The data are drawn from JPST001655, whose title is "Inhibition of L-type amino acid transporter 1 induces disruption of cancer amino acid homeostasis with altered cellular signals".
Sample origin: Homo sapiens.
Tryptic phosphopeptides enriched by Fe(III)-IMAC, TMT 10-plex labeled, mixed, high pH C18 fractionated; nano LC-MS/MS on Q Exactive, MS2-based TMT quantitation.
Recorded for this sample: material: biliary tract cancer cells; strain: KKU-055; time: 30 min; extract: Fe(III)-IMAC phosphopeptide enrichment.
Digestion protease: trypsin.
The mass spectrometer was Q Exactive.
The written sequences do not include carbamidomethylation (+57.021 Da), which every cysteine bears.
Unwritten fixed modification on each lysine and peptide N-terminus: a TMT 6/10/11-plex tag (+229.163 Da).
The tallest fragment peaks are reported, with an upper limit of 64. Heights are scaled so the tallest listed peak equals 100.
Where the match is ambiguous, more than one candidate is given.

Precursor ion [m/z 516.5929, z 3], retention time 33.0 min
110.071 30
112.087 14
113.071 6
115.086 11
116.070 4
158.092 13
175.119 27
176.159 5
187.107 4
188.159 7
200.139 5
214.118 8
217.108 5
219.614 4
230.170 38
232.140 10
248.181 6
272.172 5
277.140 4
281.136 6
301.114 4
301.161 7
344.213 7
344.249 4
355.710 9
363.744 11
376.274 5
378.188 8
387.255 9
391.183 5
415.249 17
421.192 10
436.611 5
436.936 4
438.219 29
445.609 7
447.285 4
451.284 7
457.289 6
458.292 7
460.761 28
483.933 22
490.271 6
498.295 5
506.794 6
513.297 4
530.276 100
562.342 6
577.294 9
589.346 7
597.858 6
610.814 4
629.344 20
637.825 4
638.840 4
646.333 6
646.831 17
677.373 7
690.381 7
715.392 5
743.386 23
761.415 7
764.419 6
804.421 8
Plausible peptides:
#1 GGADVNIRHS(+79.97)GR [0.99]
Monoisotopic mass: 1546.7568 Da
Cleavages seen: 8 of 11
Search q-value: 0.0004
From protein: U1 small nuclear ribonucleoprotein 70 kDa (SNRNP70, P08621)
Protein positions: 202-213
Stretches of unproven order: G1-G2, I7-R8, H9-S10
Interpreted peaks: 110.071 H immonium; 112.087 R-NH3 immonium; 158.092 y1-NH3; 175.119 y1; 214.118 internal VN; 219.614 y4-H3PO4 2+; 230.170 cleaved tag; 232.140 y2; 301.161 y3-H3PO4; 344.213 b2; 387.255 a3; 415.249 b3; 438.219 y4-H3PO4; 460.761 y8-H3PO4 2+; 483.933 prec-H3PO4 3+; 506.794 b8 2+; 530.276 b4; 629.344 b5; 715.392 a6; 743.386 b6